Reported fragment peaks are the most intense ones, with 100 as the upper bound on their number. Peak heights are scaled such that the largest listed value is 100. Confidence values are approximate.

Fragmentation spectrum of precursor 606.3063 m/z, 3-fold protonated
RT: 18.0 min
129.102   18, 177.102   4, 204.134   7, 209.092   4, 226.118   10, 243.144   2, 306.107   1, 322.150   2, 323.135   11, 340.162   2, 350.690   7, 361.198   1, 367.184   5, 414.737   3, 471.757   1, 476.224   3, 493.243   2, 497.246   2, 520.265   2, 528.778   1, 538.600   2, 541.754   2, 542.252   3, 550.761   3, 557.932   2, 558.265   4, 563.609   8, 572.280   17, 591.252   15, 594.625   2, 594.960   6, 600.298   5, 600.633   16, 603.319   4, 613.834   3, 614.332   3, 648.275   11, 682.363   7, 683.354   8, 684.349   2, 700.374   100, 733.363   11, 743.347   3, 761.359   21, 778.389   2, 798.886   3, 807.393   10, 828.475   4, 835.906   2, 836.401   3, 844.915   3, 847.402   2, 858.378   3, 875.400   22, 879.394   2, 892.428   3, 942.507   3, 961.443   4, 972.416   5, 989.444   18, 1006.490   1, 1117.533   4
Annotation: y2 +GK at 204.134, y5 +QRD at 603.319, y6 +P at 700.374, y6^2 at 350.690, y7 +K at 828.475, y7^2 at 414.737, y8 +N at 942.507, y8^2 at 471.757, y9^2 +N at 528.778, y11^2 +GL at 613.834, b3 +GFR at 361.198, b4 +D at 476.224, b5 +D at 591.252, b6 +G at 648.275, b7 +L at 761.359, b8 +N at 875.400, b9 +N at 989.444, b10 +K at 1117.533, b14^2 at 807.393, b15^2 +G at 835.906, y1-H2O at 129.102, y6-H2O at 682.363, y6-NH3 at 683.354, y9-NH3^2 at 520.265, b7-H2O at 743.347, b8-NH3 at 858.378, b9-NH3 at 972.416, b10-NH3^2 at 550.761, b14-NH3^2 at 798.886, a2 at 177.102, a7 at 733.363, a8 at 847.402, a9 at 961.443, p-H2O^3 at 600.298, p-NH3^3 at 600.633, int. PQ at 226.118, int. NK at 243.144, int. PQRD at 497.246, y11^2 isotope at 614.332, b15^2 isotope at 836.401
Putative peptide: GFRDDGLNNKPQRDGK (secure, 99%)
Modifications: none
Calculated mass: 1815.8976 Da
Mass error: -0.3 ppm
Bonds covered: 11 of 15
Order taken from the database: G1-R3, Q12-D14

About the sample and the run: The sample was sourced from Homo sapiens. Digestion enzyme: trypsin. Frag. method: HCD.